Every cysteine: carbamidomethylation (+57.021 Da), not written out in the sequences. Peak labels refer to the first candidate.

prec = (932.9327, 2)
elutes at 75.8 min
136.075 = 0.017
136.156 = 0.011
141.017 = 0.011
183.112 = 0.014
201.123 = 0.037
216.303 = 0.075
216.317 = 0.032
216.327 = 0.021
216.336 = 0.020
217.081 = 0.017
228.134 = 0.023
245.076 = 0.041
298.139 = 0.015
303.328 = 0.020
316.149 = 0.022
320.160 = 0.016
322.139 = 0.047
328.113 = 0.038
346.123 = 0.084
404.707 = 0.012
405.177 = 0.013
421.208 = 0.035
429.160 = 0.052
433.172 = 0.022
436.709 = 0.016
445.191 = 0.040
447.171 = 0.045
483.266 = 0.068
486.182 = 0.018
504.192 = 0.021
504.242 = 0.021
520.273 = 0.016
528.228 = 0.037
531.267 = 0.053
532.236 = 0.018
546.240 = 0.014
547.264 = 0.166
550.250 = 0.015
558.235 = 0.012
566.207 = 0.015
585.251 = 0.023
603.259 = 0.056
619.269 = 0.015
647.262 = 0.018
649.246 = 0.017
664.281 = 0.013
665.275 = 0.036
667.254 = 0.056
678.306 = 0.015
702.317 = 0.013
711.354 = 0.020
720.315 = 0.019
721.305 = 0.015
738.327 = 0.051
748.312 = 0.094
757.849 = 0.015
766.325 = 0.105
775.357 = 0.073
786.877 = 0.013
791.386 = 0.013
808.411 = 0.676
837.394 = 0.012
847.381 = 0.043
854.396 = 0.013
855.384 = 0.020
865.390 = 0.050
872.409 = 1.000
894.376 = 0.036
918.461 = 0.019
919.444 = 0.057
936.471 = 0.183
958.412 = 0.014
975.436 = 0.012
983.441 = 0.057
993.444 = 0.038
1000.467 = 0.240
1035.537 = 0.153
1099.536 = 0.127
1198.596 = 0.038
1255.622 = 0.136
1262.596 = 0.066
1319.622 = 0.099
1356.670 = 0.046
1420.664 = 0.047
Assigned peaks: 136.075 is Imm-Y, 183.112 is b2-H2O, 201.123 is b2, 217.081 is internal TD, 228.134 is internal VQ, 245.076 is internal DE, 298.139 is b3-H2O, 316.149 is b3, 320.160 is internal GYV, 322.139 is internal TGY, 328.113 is internal TDE-H2O, 346.123 is internal TDE, 421.208 is internal TGYV, 445.191 is b4, 447.171 is internal TDET, 483.266 is y4-CH4SO, 504.192 is internal MPQM(+15.99), 528.228 is b5-H2O, 546.240 is b5, 547.264 is y4, 585.251 is b6-H2O, 603.259 is b6, 678.306 is y5, 702.317 is y12-NH3++, 711.354 is y6-CH4SO, 738.327 is a7, 748.312 is b7-H2O, 766.325 is b7, 775.357 is y6, 808.411 is y7-CH4SO, 837.394 is a8, 847.381 is b8-H2O, 855.384 is y7-NH3, 865.390 is b8, 872.409 is y7, 936.471 is y8-CH4SO, 975.436 is b9-H2O, 983.441 is y8-NH3, 993.444 is b9, 1000.467 is y8, 1035.537 is y9-CH4SO, 1099.536 is y9, 1198.596 is y10-CH4SO, 1255.622 is y11-CH4SO, 1262.596 is y10, 1319.622 is y11, 1356.670 is y12-CH4SO, 1420.664 is y12
Proposed peptides:
#1 VTDETGYVQPPMPQM(+15.99)R, 80%
#2 VTDETGYVQPPM(+15.99)PQMR, 20%
Localization is not certain.
Neutral mass: 1863.851 Da

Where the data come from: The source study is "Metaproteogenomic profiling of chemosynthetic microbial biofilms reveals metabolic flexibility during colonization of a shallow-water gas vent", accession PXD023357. Experimental condition: organism: microbial mat metagenome (Epsilon- and Gammaproteobacteria); material: filamentous microbial biofilm; setting: shallow-water marine gas vent, about 3 m depth; extract: total protein, Laemmli buffer and urea, in-gel trypsin digest; method: label-free nanoLC-MS/MS, C18, Q Exactive HF, data-dependent acquisition. Protease for the digest: trypsin.